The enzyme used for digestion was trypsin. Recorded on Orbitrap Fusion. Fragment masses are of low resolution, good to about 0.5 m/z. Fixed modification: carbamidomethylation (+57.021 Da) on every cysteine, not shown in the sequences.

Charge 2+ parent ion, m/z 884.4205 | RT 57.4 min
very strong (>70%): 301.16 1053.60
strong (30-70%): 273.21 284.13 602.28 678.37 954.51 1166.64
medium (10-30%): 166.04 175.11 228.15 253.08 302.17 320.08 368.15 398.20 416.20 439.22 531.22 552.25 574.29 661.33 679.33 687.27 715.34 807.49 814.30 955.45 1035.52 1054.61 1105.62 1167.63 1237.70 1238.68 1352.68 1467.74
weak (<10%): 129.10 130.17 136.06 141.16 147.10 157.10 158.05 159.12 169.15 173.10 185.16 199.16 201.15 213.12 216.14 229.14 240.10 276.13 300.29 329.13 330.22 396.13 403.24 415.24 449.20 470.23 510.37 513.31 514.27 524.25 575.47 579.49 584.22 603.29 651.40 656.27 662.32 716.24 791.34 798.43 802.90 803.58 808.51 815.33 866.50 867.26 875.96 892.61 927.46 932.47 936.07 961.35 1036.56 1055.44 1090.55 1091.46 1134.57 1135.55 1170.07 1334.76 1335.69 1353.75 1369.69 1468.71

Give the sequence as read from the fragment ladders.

A neutral mass of 1766.826 Da follows from the precursor at m/z 884.4205 with charge 2+.

The y-ion series, read from the C-terminus, with a start of 19.018 (water plus a proton):
y1 175.11: +156.09 = R
y2 276.13: +101.02 = T
y4 510.37: +234.24 = maybe A + Y, or F + S, or H + P, or M(+15.99) + S; order not shown
y6 678.37: +168.00 = maybe A + P; order not shown
y7 807.49: +129.12 = E
y8 954.51: +147.02 = F
y9 1053.60: +99.09 = V
y10 1166.64: +113.04 = L/I
y11 1237.70: +71.06 = A
y12 1352.68: +114.98 = D
y13 1467.74: +115.06 = D
Intact peptide (MH+) less the final y ion: 300.09 = maybe H + Y, or N + W; order not shown

b ions read from the N-terminal end; the starting point is a proton (1.007):
b2 301.16: +300.15 = maybe H + Y, or N + W; order not shown
b3 416.20: +115.04 = D
b4 531.22: +115.02 = D
b5 602.28: +71.06 = A
b6 715.34: +113.06 = L/I
b7 814.30: +98.96 = V
b8 961.35: +147.05 = F
b9 1090.55: +129.20 = E

So far the sequence reads [gap 300.15]DDALVFE[gap 168.00][gap 234.24]TR, with masses in place of the unread parts. L = Leu or Ile.

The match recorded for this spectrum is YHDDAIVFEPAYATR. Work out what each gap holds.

300.15 Da is YH, whose residues add up to 300.122.
168.00 Da is PA, whose residues add up to 168.090.
234.24 Da is YA, whose residues add up to 234.100.
The whole peptide comes to 1766.826 Da, against 1766.826 measured.

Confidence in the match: almost certain
Fragment matches:
157.10  y1-18
158.05  y1-17
175.11  y1
273.21  a2
276.13  y2
301.16  b2
329.13  y3-18
330.22  y3-17
398.20  b3-18
416.20  b3
510.37  y4
513.31  b4-18
531.22  b4
574.29  a5
584.22  b5-18
602.28  b5
603.29  b5 13C
661.33  y6-17
662.32  y6-17 13C
678.37  y6
679.33  y6 13C
687.27  a6
715.34  b6
716.24  b6 13C
802.90  y14(2+)
807.49  y7
808.51  y7 13C
814.30  b7
815.33  b7 13C
954.51  y8
955.45  y8 13C
961.35  b8
1035.52  y9-18
1053.60  y9
1054.61  y9 13C
1090.55  b9
1091.46  b9 13C
1166.64  y10
1167.63  y10 13C
1237.70  y11
1238.68  y11 13C
1334.76  y12-18
1335.69  y12-17
1352.68  y12
1353.75  y12 13C
1467.74  y13
1468.71  y13 13C